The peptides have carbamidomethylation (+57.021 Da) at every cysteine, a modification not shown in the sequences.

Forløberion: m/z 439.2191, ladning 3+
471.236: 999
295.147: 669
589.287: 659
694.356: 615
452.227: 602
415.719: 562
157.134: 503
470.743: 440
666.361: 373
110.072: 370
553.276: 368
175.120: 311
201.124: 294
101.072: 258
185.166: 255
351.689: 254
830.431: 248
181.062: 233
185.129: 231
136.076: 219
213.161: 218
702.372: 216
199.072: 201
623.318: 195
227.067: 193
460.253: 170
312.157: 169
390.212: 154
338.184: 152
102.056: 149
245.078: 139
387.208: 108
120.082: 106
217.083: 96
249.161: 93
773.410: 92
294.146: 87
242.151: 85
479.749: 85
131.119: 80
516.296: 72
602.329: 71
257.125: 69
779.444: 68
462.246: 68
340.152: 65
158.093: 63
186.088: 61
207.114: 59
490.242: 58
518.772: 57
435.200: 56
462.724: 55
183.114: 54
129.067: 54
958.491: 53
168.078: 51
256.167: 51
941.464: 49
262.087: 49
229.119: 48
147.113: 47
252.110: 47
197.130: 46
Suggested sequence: EDIQGALHNYR
Confidence in the match: near certain
Competing matches: none
Chemical formula: C56H86N18O19
Precursor error: +2.9 ppm
Bond coverage: 9 of 10
Protein match: Epidermal growth factor receptor kinase substrate 8-like protein 1 (EPS8L1, Q8TE68)
Taxon: Homo sapiens
Order taken from the database: E1-D2
Peak assignments: 175.120 -> y1, 338.184 -> y2, 452.227 -> y3, 589.287 -> y4, 295.147 -> y4^2+, 702.372 -> y5, 351.689 -> y5^2+, 773.410 -> y6, 387.208 -> y6^2+, 830.431 -> y7, 415.719 -> y7^2+, 958.491 -> y8, 479.749 -> y8^2+, 245.078 -> b2, 158.093 -> y1-NH3, 435.200 -> y3-NH3, 941.464 -> y8-NH3, 471.236 -> y8-NH3^2+, 227.067 -> b2-H2O, 340.152 -> b3-H2O, 102.056 -> a1, 217.083 -> a2, 129.067 -> internal-GA, 157.134 -> internal-AL-CO, 185.129 -> internal-AL, 186.088 -> internal-QG, 201.124 -> internal-DI-CO, 229.119 -> internal-DI, 242.151 -> internal-IQ, 252.110 -> internal-HN, 257.125 -> internal-QGA, 101.072 -> immonium Q, 110.072 -> immonium H, 136.076 -> immonium Y

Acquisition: Species sampled: Homo sapiens. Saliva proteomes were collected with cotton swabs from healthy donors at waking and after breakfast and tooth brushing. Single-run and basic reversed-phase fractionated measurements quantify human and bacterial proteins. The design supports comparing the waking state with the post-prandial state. Experimental condition: material: saliva; clinical group: healthy. Digested with trypsin. Fragmentation method: HCD.